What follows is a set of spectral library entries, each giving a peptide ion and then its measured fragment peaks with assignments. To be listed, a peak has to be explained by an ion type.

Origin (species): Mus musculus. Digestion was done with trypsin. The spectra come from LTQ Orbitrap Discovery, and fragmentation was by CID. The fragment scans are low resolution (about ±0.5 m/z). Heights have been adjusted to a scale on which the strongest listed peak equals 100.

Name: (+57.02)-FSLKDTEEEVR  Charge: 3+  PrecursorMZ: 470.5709
175.16 8 y1
177.11 29 a1
264.15 5 a2
274.25 28 y2
291.93 15 b2
322.20 9 y5-H2O++
387.32 5 b3-H2O
403.20 27 y3
439.86 17 b7++
503.44 19 y8++
532.31 49 y4
550.94 21 y9-H2O++
559.94 100 y9++
568.61 7 b9++
594.32 12 y10-H2O++
603.32 66 y10++
661.40 5 y5
877.29 15 y7
Confidence: good

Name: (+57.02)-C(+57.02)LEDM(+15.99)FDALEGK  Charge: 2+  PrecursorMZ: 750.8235
303.17 26 a2
330.83 18 b2
333.26 10 y3
460.08 7 b3
721.95 7 b5
869.21 7 b6
926.29 16 y8
984.02 9 b7
1041.22 38 y9
1055.08 24 b8
1152.37 18 y10-H2O
1168.38 12 b9
1170.32 100 y10
1283.46 9 y11
1297.23 21 b10
Confidence: good

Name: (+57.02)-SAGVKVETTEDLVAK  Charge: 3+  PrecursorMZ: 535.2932
372.00 4 b4
587.79 4 b11++
616.82 14 y11++
674.30 8 y6
685.85 12 y13-H2O++
694.89 100 y13++
710.31 8 b7-H2O
728.30 4 b7
730.41 9 y14++
775.29 5 y7
811.39 7 b8-H2O
1005.49 5 y9
Confidence: good

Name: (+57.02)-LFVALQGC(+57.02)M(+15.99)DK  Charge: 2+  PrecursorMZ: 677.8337
290.14 20 a2
318.03 32 b2
417.05 28 b3
488.17 51 b4
569.20 22 y4
601.10 37 b5
626.27 83 y5
729.11 26 b6
754.24 49 y6
786.33 9 b7
867.23 56 y7
938.22 100 y8
1037.25 77 y9
1184.25 9 y10
1208.22 10 b10
Confidence: good